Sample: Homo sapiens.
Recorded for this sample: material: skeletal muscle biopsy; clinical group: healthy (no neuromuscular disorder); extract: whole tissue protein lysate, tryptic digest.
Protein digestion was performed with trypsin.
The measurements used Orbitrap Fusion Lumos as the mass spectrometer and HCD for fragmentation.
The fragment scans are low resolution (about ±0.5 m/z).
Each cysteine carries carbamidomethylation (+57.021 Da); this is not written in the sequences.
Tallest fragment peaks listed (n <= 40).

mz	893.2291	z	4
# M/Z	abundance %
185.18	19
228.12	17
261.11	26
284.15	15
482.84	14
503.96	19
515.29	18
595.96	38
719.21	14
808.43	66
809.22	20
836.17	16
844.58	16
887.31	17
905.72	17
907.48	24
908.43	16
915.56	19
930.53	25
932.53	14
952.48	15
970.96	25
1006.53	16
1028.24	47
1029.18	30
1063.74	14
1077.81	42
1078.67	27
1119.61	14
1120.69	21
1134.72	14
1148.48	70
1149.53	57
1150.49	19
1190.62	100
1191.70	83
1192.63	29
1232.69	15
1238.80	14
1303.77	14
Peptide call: KATVDAEGNFDPRPVETLNVIIPEKLDSFINK, probability 90%
Formula: C160H257N41O51
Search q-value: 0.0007
From protein: Ryanodine receptor 1 (RYR1, P21817)
Position in protein: 2726-2757
Measured neutral mass: 3568.887 Da
Residues whose order the peaks leave open: K1-D5, A6-D11, P12-L18, P23-E24, K25-I30, N31-K32
Peak assignments: 1190.62 (y10) | 1191.70 (y10 isotope) | 1148.48 (b11) | 808.43 (y21^3) | 1149.53 (b11 isotope) | 1028.24 (b19^2) | 1077.81 (b20^2) | 595.96 (y10^2) | 261.11 (y2) | 970.96 (b18^2) | 515.29 (b5) | 284.15 (b3-17) | 1303.77 (y11 or b24^2) | 482.84 (y8^2)